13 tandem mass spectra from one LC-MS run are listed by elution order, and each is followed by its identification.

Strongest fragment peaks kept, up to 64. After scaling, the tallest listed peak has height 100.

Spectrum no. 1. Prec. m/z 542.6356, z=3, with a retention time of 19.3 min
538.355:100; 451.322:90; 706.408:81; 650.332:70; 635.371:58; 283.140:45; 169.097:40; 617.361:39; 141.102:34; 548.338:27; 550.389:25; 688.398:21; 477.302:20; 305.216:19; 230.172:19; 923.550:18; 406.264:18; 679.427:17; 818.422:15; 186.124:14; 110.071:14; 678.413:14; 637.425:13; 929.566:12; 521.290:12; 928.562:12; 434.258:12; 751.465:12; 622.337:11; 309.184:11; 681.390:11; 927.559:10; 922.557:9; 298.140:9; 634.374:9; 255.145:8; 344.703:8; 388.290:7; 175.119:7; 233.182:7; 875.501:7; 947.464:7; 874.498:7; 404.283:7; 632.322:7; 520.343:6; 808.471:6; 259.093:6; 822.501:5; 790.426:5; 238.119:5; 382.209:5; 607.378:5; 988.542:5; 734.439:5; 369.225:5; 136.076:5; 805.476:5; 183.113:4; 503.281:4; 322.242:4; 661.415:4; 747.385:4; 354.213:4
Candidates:
#1 (tmtpro)-ESEPAEEVK(tmtpro) - 99%
Annotation: {"int. EPA": 298.140, "tag ion": 305.216, "a1": 406.264, "b1": 434.258, "y1": 451.322, "b2-18": 503.281, "b2": 521.290, "y2": 550.389, "a3": 622.337, "b3-18": 632.322, "b3": 650.332, "y3-18": 661.415, "y3": 679.427, "b4": 747.385, "a5": 790.426, "y4": 808.471, "b5": 818.422, "b6": 947.464}

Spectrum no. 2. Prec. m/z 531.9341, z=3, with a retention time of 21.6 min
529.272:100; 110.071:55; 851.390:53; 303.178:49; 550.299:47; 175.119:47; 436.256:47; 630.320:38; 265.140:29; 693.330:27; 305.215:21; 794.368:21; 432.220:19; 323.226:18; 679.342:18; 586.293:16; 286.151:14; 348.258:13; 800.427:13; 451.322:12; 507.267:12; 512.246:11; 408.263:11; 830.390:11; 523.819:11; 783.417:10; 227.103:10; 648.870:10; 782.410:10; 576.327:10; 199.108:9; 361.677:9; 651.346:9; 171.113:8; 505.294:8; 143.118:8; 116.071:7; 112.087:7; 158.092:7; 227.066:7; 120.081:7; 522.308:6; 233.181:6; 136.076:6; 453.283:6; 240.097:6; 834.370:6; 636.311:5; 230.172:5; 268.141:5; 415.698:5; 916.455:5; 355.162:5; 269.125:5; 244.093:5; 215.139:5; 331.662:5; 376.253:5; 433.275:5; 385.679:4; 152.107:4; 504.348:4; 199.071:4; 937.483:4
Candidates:
#1 (tmtpro)-MNEDGLTPEQR - 99%
Annotation: {"imm R-17": 112.087, "int. GL-28": 143.118, "y1-17": 158.092, "int. GL": 171.113, "y1": 175.119, "int. TP": 199.108, "int. LT": 215.139, "int. PE": 227.103, "int. NE": 244.093, "y4(2+)": 265.140, "y2-17": 286.151, "y2": 303.178, "tag ion": 305.215, "int. PEQ": 355.162, "a1": 408.263, "y3": 432.220, "b1": 436.256, "y4-17": 512.246, "a2": 522.308, "y4": 529.272, "b2": 550.299, "y5": 630.320, "a3": 651.346, "b3": 679.342, "y7-18": 782.410, "b4": 794.368, "y7": 800.427, "b5-17": 834.370, "b5": 851.390}

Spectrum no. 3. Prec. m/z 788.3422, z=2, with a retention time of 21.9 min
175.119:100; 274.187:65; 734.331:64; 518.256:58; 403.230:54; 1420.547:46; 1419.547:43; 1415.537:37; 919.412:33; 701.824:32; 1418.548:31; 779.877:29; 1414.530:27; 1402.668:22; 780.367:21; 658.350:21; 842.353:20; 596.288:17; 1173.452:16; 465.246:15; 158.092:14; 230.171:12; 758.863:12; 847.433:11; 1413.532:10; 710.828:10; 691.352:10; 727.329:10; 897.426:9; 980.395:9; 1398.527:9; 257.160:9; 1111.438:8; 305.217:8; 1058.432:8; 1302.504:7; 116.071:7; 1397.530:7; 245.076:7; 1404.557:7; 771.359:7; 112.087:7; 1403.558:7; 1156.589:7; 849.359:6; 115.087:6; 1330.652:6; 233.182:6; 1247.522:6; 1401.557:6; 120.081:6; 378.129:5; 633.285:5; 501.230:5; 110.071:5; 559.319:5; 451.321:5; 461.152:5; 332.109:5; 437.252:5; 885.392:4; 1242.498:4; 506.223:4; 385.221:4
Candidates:
#1 (tmtpro)-C(cam)MMDTDDEVR - 99%
Annotation: {"imm R-17": 112.087, "y1-17": 158.092, "y1": 175.119, "int. DE": 245.076, "y2-17": 257.160, "y2": 274.187, "tag ion": 305.217, "int. DTD": 332.109, "y3-18": 385.221, "y3": 403.230, "a1": 437.252, "int. TDDE": 461.152, "b1": 465.246, "y4-17": 501.230, "y4": 518.256, "b2": 596.288, "y5": 633.285, "b3": 727.329, "y6": 734.331, "b4": 842.353, "y7": 849.359, "y8": 980.395, "b6": 1058.432, "y9": 1111.438, "b7": 1173.452, "b8": 1302.504, "b9": 1401.557}

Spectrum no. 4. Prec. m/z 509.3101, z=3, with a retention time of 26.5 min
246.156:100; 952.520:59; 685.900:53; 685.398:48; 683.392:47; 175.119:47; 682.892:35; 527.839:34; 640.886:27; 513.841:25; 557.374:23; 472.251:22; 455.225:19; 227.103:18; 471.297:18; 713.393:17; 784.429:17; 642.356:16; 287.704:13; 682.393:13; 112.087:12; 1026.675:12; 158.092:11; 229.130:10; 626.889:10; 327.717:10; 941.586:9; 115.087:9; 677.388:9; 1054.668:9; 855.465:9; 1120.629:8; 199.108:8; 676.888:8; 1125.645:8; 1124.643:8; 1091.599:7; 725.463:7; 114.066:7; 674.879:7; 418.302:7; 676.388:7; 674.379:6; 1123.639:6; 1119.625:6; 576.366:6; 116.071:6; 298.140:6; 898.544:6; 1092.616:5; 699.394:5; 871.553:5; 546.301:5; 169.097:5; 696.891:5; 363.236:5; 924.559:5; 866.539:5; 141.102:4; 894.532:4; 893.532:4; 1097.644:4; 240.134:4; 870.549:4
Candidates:
#1 (tmtpro)-LRPAAAGLPEAR - 99%
Annotation: {"imm R-17": 112.087, "int. PA-28": 141.102, "y1-17": 158.092, "int. PA": 169.097, "y1": 175.119, "int. PE-28": 199.108, "int. PE": 227.103, "y2-17": 229.130, "int. PAA": 240.134, "y2": 246.156, "b2(2+)": 287.704, "int. PEA": 298.140, "b3-17(2+)": 327.717, "b4-17(2+)": 363.236, "b1": 418.302, "y4-17": 455.225, "b7(2+)": 471.297, "y4": 472.251, "b8(2+)": 527.839, "y11-17(2+)": 546.301, "b2-17": 557.374, "b9(2+)": 576.366, "b10(2+)": 640.886, "y6": 642.356, "y7": 713.393, "b4-17": 725.463, "y8": 784.429, "y9": 855.465, "b7-17": 924.559, "b7": 941.586, "y10": 952.520, "a8": 1026.675, "b8": 1054.668, "y11-17": 1091.599}

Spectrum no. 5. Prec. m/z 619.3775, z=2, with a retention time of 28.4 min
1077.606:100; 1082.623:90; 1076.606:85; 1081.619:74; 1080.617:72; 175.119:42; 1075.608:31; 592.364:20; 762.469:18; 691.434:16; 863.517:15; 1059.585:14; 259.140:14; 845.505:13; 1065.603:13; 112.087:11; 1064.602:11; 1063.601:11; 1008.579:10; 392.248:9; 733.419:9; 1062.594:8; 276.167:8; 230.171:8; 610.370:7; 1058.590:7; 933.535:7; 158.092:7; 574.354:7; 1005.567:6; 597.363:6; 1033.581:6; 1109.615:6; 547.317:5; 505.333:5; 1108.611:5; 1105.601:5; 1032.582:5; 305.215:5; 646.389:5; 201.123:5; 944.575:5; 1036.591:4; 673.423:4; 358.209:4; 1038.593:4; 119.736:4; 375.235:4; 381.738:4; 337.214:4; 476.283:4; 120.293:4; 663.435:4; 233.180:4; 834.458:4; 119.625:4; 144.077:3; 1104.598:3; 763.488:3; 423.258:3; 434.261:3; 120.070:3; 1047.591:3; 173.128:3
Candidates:
#1 (tmtpro)-SLSVATVTR - 99%
Annotation: {"imm R-17": 112.087, "y1-17": 158.092, "y1": 175.119, "y2-17": 259.140, "y2": 276.167, "tag ion": 305.215, "y3-17": 358.209, "y3": 375.235, "b1": 392.248, "y4": 476.283, "b2": 505.333, "y5": 547.317, "b3-18": 574.354, "b3": 592.364, "precursor-18(2+)": 610.370, "y6": 646.389, "a4": 663.435, "b4-18": 673.423, "b4": 691.434, "y7": 733.419, "b5": 762.469, "b6-18": 845.505, "b6": 863.517, "b7-18": 944.575}

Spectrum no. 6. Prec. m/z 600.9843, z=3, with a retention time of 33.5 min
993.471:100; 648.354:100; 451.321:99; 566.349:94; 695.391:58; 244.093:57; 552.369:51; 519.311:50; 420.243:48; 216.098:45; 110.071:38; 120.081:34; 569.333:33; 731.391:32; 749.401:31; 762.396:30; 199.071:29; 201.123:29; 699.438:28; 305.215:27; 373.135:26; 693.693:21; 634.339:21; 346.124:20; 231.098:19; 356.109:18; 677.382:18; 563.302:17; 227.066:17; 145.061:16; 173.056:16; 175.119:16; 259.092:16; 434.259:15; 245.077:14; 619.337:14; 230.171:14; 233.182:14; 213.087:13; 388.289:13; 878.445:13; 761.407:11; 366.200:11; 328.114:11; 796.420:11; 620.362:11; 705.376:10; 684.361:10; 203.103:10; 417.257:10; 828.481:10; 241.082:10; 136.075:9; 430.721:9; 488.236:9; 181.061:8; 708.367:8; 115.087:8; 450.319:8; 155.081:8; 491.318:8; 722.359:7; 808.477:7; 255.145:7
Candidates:
#1 (tmtpro)-DVETEDLEDK(tmtpro) - 99%
Annotation: {"int. ET-28": 203.103, "int. ET-18": 213.087, "int. ED-18": 227.066, "int. ET": 231.098, "int. ED": 245.077, "tag ion": 305.215, "int. TED-18": 328.114, "int. TED": 346.124, "b1": 420.243, "y1": 451.321, "a2": 491.318, "b2": 519.311, "y2": 566.349, "a3": 620.362, "b3": 648.354, "y3-18": 677.382, "y3": 695.391, "b4-18": 731.391, "b4": 749.401, "y4": 808.477, "b5": 878.445, "b6": 993.471}

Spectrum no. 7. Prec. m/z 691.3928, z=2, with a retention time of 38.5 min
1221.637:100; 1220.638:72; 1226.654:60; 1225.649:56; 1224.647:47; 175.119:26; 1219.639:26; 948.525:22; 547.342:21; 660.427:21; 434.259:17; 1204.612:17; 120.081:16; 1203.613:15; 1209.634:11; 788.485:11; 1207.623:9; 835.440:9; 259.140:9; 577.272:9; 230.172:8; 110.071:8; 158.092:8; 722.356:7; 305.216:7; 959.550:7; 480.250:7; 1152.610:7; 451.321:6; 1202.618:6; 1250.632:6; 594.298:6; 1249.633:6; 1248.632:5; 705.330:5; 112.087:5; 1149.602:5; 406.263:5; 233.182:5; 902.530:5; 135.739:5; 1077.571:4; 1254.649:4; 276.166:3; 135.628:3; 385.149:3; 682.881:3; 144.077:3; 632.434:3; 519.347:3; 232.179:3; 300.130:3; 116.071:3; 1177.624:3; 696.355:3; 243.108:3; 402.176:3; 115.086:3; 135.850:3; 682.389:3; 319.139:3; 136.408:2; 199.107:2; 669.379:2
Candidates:
#1 (tmtpro)-ELIQNGFTR - 99%
Annotation: {"imm R-17": 112.087, "imm F": 120.081, "y1-17": 158.092, "y1": 175.119, "y2-17": 259.140, "y2": 276.166, "int. QNG": 300.130, "tag ion": 305.216, "int. NGF": 319.139, "a1": 406.263, "b1": 434.259, "y4": 480.250, "a2": 519.347, "b2": 547.342, "y5-17": 577.272, "y5": 594.298, "a3": 632.434, "b3": 660.427, "precursor-18(2+)": 682.389, "precursor-17(2+)": 682.881, "y6-17": 705.330, "y6": 722.356, "b4": 788.485, "y7": 835.440, "b5": 902.530, "y8": 948.525, "b6": 959.550}

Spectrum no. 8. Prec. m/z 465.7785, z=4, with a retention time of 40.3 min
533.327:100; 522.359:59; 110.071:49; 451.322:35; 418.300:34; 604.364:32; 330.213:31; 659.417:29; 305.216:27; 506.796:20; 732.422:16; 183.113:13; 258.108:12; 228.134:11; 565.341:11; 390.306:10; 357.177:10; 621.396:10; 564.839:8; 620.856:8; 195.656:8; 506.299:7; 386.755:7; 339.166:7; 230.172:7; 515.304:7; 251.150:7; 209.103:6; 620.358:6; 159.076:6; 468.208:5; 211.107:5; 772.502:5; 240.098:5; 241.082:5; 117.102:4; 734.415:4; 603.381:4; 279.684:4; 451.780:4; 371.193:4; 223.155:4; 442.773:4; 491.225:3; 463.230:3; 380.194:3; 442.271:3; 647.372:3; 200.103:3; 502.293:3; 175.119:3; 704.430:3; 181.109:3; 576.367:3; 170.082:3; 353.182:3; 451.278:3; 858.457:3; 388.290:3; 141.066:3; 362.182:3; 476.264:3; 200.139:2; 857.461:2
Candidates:
#1 (tmtpro)-LDAQVQELHAK(tmtpro) - 99%
Annotation: {"imm H": 110.071, "int. HA-28": 181.109, "int. AQ": 200.103, "int. QV-28": 200.139, "int. HA": 209.103, "int. LH-28": 223.155, "int. QV": 228.134, "int. QE-18": 240.098, "int. LH": 251.150, "int. QE": 258.108, "tag ion": 305.216, "y3(2+)": 330.213, "int. VQE-18": 339.166, "int. QEL-18": 353.182, "int. VQE": 357.177, "int. ELH-18": 362.182, "int. QEL": 371.193, "int. ELH": 380.194, "y4(2+)": 386.755, "a1": 390.306, "b1": 418.300, "y5-18(2+)": 442.271, "y5-18(2+)+i": 442.773, "y5(2+)": 451.278, "y1": 451.322, "y6-18(2+)": 506.299, "y6-17(2+)": 506.796, "y6(2+)": 515.304, "y2": 522.359, "b2": 533.327, "y7(2+)": 564.839, "y7(2+)+i": 565.341, "a3": 576.367, "b3": 604.364, "y8-17(2+)": 620.358, "y8-17(2+)+i": 620.856, "y3": 659.417, "a4": 704.430, "b4": 732.422, "y4": 772.502}

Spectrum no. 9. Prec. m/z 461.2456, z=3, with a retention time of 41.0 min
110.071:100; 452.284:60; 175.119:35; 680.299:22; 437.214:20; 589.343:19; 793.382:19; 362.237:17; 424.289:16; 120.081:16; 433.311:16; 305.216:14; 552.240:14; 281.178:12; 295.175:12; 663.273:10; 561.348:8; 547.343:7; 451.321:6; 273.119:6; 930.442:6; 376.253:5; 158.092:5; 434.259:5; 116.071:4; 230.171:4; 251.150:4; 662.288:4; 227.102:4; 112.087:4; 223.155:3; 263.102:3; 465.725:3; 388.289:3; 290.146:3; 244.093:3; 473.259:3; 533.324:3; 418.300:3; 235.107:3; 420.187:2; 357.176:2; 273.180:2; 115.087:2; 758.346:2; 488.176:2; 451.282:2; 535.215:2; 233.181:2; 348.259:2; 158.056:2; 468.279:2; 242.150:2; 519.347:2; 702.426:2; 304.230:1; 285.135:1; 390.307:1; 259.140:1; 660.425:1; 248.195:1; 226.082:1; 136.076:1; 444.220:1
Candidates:
#1 (tmtpro)-FHLQDFDR - 99%
Annotation: {"imm H": 110.071, "imm R-17": 112.087, "imm F": 120.081, "y1-17": 158.092, "y1": 175.119, "int. HL-28": 223.155, "int. DF-28": 235.107, "int. LQ": 242.150, "int. QD": 244.093, "int. HL": 251.150, "int. DF": 263.102, "y2-17": 273.119, "y2": 290.146, "b2(2+)": 295.175, "tag ion": 305.216, "int. LQD": 357.176, "y3-17": 420.187, "a1": 424.289, "y3": 437.214, "b1": 452.284, "y7(2+)": 465.725, "b5(2+)": 473.259, "y4-17": 535.215, "y4": 552.240, "a2": 561.348, "b2": 589.343, "y5-18": 662.288, "y5-17": 663.273, "y5": 680.299, "b3": 702.426, "y6": 793.382, "y7": 930.442}

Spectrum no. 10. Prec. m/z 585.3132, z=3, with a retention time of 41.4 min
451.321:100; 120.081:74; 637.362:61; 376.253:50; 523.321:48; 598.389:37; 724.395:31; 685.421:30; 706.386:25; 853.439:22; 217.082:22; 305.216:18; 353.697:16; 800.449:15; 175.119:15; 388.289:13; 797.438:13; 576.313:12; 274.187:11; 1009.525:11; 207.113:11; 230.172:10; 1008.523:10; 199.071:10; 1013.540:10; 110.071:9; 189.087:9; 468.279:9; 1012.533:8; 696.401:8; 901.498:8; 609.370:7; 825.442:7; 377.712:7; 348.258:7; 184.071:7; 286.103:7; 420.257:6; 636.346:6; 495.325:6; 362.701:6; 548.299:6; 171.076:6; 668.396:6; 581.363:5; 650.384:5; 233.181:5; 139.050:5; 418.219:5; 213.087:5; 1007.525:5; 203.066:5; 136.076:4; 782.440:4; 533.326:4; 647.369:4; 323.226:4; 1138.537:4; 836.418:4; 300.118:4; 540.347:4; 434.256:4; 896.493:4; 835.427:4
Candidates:
#1 (tmtpro)-AFNSETDSFK(tmtpro) - 99%
Annotation: {"imm F": 120.081, "int. SE-28": 189.087, "int. SE-18": 199.071, "int. DS": 203.066, "int. SE": 217.082, "tag ion": 305.216, "a1": 348.258, "b1": 376.253, "y1": 451.321, "a2": 495.325, "b2": 523.321, "y2-17": 581.363, "y2": 598.389, "a3": 609.370, "b3": 637.362, "y3-17": 668.396, "y3": 685.421, "a4": 696.401, "b4-18": 706.386, "b4": 724.395, "y4-18": 782.440, "y4": 800.449, "a5": 825.442, "b5-18": 835.427, "b5-17": 836.418, "b5": 853.439, "y5": 901.498, "y6-18": 1012.533, "y6-18+i": 1013.540, "b8-18": 1138.537}

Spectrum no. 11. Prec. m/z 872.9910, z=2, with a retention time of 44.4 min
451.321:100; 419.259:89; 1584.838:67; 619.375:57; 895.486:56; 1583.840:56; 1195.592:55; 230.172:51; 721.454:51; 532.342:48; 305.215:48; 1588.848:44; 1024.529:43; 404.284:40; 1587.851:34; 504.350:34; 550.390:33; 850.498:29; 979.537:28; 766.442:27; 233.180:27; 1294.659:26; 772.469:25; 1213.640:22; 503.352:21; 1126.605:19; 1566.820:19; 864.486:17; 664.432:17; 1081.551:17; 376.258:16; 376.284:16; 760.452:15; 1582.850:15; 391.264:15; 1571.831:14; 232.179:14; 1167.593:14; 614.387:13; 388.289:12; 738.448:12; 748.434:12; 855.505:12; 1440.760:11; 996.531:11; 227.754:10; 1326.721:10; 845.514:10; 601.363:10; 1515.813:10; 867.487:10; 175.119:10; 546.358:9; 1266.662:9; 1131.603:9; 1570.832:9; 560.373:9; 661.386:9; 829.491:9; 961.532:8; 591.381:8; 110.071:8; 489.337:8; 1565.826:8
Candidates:
#1 (tmtpro)-NLSFEEGNVK(tmtpro) - 99%
Annotation: {"tag ion": 305.215, "a1": 391.264, "b1": 419.259, "y1": 451.321, "a2": 504.350, "b2": 532.342, "y2": 550.390, "a3": 591.381, "b3-18": 601.363, "b3": 619.375, "y3": 664.432, "y4": 721.454, "a4": 738.448, "b4-18": 748.434, "b4": 766.442, "y5": 850.498, "precursor-17(2+)": 864.486, "a5": 867.487, "b5": 895.486, "y6-18": 961.532, "y6": 979.537, "a6": 996.531, "b6": 1024.529, "b7": 1081.551, "y7": 1126.605, "a8": 1167.593, "b8": 1195.592, "y8": 1213.640, "a9": 1266.662, "b9": 1294.659, "y9": 1326.721}

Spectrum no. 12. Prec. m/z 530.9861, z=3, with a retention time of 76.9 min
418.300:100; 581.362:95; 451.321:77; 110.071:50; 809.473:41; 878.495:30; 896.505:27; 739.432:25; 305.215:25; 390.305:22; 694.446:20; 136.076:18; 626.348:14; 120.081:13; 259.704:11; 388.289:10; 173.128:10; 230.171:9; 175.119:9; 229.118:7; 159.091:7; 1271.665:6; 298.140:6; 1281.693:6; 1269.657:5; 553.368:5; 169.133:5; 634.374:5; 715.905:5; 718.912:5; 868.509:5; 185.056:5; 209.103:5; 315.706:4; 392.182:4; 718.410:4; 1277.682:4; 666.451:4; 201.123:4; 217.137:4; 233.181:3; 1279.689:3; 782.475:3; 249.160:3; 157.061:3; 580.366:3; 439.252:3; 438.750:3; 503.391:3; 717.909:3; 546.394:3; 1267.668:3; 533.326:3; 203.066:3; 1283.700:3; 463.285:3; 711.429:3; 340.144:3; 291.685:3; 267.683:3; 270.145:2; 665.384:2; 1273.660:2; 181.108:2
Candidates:
#1 (tmtpro)-IYIDSLMK(tmtpro) - 99%
Annotation: {"imm Y": 136.076, "int. SL-28": 173.128, "int. DS-18": 185.056, "int. SL": 201.123, "int. DS": 203.066, "int. ID": 229.118, "y2(2+)": 291.685, "tag ion": 305.215, "a1": 390.305, "int. YID": 392.182, "b1": 418.300, "y1": 451.321, "a2": 553.368, "b2": 581.362, "a3": 666.451, "b3": 694.446, "y4": 782.475, "b4": 809.473, "a5": 868.509, "b5-18": 878.495, "b5": 896.505}

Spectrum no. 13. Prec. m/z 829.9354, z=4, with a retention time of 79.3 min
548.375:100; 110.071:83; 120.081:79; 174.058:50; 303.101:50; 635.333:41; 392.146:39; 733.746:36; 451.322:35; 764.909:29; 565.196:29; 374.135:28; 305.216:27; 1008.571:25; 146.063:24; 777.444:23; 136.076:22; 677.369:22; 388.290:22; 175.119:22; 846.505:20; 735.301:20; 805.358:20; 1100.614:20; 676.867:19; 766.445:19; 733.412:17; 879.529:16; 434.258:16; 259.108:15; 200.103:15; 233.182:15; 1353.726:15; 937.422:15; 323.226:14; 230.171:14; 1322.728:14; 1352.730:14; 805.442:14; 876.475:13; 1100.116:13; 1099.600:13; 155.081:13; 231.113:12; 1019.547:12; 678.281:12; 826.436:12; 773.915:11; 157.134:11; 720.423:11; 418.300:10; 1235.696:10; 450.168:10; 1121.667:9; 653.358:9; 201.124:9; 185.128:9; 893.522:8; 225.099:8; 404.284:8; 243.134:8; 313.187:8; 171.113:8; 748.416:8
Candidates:
#1 (ac)-MEFDLGAALEPTSQK(tmtpro)PGVGAGHGGDPK(tmtpro) - 99%
Annotation: {"imm H": 110.071, "imm F": 120.081, "a1": 146.063, "int. PG": 155.081, "int. AL-28": 157.134, "int. LG": 171.113, "b1": 174.058, "int. AL": 185.128, "int. GAA": 200.103, "int. LE": 243.134, "b2": 303.101, "tag ion": 305.216, "int. LGAA": 313.187, "int. EFD-18": 374.135, "int. EFD": 392.146, "b3": 450.168, "y1": 451.322, "y2": 548.375, "b4": 565.196, "y12(2+)": 676.867, "y12(2+)+i": 677.369, "b5": 678.281, "y4": 720.423, "y17(3+)": 733.412, "y17(3+)+i": 733.746, "b6": 735.301, "y5": 777.444, "int. PTSQK(tmtpro)": 846.505, "y12": 1352.730, "y12+i": 1353.726}

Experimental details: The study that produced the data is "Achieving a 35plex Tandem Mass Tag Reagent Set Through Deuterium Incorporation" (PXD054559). The sample was prepared from Homo sapiens. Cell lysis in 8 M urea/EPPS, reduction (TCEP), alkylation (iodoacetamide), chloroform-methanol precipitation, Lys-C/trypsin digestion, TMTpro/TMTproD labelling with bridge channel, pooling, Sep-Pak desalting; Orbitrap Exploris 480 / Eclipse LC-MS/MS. Experimental condition: material: cells. Proteolysis was carried out with trypsin. Fragmented by HCD.